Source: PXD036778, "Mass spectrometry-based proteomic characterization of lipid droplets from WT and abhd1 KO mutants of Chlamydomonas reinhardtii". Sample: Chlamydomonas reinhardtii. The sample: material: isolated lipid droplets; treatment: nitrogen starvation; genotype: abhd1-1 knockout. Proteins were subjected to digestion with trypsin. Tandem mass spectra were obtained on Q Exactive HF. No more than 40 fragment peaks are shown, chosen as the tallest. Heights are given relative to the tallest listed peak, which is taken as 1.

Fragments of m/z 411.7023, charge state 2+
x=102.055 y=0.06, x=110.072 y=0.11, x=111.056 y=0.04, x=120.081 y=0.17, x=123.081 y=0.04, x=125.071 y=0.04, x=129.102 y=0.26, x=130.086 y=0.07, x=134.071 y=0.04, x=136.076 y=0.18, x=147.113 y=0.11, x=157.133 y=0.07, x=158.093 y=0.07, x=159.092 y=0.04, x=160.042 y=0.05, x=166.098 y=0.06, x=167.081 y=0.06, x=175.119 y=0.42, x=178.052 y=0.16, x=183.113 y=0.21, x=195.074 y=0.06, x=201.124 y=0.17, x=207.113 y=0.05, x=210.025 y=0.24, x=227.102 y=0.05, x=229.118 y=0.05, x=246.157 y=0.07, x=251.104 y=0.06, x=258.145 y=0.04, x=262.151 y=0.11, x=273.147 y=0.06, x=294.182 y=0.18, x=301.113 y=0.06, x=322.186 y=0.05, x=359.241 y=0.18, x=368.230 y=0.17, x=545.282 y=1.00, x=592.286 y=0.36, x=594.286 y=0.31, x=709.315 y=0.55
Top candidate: LDANDFK
Estimated probability: 0.95
PTMs: none
Elemental formula: C36H55N9O13
Monoisotopic mass: 821.3919 Da
Explained intensity: 32%
Bond coverage: 4 of 6
From protein: EF-hand domain-containing protein (CHLRE_17g704600v5, A8IPT6)
Organism: Chlamydomonas reinhardtii
Matched peaks: 709.315: y6 | 594.286: y5 | 129.102: y1-H2O | 294.182: y2 | 201.124: a2 | 120.081: immonium F | 147.113: y1 | 130.086: y1-NH3 | 301.113: int(DAN) | 229.118: b2